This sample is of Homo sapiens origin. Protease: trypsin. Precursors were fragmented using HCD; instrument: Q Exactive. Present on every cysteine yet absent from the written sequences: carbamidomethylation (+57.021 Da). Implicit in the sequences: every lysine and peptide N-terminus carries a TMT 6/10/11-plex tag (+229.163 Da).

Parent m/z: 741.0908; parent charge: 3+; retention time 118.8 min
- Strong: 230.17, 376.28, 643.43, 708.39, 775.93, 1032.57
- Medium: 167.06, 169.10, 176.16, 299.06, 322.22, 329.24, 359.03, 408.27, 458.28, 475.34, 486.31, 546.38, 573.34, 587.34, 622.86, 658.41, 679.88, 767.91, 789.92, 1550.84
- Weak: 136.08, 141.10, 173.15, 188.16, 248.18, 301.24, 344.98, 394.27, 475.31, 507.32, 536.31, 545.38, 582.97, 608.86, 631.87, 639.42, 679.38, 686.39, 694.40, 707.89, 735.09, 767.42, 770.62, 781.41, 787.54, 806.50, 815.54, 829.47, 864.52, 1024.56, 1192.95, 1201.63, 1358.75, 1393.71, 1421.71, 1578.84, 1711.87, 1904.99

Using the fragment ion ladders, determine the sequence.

The uncharged mass of the precursor at m/z 741.0908 (3+) is 2220.251 Da.

y ladder, starting at 19.018 for water plus a proton, read from the C-terminus:
y1 376.28: +357.26 = K(+229.16)
y2 475.34: +99.06 = V
y3 546.38: +71.04 = A
y4 643.43: +97.05 = P
y5 806.50: +163.07 = Y
Going from the last y ion to the whole peptide (MH+): 1414.76 = an unresolved gap

We read the b series from the N-terminus, starting from a proton (1.007):
b1 329.24: +328.23 = V with the terminal +229.16
b2 458.28: +129.04 = E
b3 815.54: +357.26 = K(+229.16)
b(n) 1358.75: +543.21 = an unresolved gap
b(n) 1578.84: +220.09 = a gap that fits G + Y (order open)

The complement of y 806.50 lies 57.02 from b 1358.75: G

Result: VEK{543.21}GYPAVK, incomplete where a mass is shown.

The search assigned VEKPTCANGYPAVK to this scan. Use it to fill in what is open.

- PTC[+57.0215]AN: calculated 543.211, observed 543.21
The whole peptide comes to 2220.255 Da, against 2220.251 measured.

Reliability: 99%
Fragment ions:
- y1 +K, 376.28
- y2 +V, 475.34
- y3 +A, 546.38
- y4 +P, 643.43
- y4++, 322.22
- y5 +Y, 806.50
- b1 +V, 329.24
- b2 +E, 458.28
- b3 +K, 815.54
- b3++, 408.27
- b5++ +PT, 507.32
- b6++ +C, 587.34
- b7++ +A, 622.86
- b8 +N, 1358.75
- b8++, 679.88
- b9++ +G, 708.39
- b10 +Y, 1578.84
- b10++, 789.92
- b10-NH3++, 781.41
- a1, 301.24
- a3, 787.54
- a10, 1550.84
- prec-H2O+++, 735.09
- int PA-CO, 141.10
- int PA, 169.10
- Y immonium, 136.08
- whole tag, 230.17